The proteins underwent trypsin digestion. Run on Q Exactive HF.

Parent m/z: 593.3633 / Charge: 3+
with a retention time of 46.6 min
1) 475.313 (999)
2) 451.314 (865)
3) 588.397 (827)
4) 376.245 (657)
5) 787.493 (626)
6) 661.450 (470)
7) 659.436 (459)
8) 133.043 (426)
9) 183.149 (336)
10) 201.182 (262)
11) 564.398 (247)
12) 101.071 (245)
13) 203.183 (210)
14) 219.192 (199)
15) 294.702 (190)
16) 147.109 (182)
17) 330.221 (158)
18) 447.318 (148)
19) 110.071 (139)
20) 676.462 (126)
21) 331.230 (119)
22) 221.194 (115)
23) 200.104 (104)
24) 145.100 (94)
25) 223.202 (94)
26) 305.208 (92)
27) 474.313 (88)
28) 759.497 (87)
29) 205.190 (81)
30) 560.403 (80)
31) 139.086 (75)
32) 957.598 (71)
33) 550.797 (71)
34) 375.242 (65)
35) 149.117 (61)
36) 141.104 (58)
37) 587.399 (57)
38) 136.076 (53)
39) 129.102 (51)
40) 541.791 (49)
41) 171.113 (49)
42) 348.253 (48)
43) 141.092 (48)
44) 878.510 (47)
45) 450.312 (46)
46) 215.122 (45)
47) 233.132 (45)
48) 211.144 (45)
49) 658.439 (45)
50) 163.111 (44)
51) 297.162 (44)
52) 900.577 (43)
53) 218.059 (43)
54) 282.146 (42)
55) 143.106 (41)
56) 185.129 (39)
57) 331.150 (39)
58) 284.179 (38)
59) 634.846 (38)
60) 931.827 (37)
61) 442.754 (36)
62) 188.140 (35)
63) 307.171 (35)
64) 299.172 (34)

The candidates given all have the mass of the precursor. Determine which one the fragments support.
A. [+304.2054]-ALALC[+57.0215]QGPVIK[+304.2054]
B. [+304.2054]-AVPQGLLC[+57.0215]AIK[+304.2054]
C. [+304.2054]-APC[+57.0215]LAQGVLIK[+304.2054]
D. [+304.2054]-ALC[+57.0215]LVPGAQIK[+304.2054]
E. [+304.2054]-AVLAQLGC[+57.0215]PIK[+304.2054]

E, sequence [+304.2054]-AVLAQLGC[+57.0215]PIK[+304.2054]. Number of matched b and y ions: 3 for A, 4 for B, 3 for C, 3 for D and 12 for E.

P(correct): 99%
Annotation: 475.313 b2, 451.314 y1, 588.397 b3, 376.245 b1, 787.493 b5, 661.450 y3, 659.436 b4, 133.043 immonium C(cam), 183.149 int(PI-CO), 564.398 y2, 101.071 immonium Q, 447.318 a2, 331.230 y3 2+, 200.104 int(AQ), 305.208 tag ion, 759.497 a5, 560.403 a3, 957.598 b7, 171.113 int(LG), 348.253 a1, 878.510 y5, 211.144 int(PI), 900.577 b6, 218.059 int(GC[+57.0215]), 299.172 int(QLG)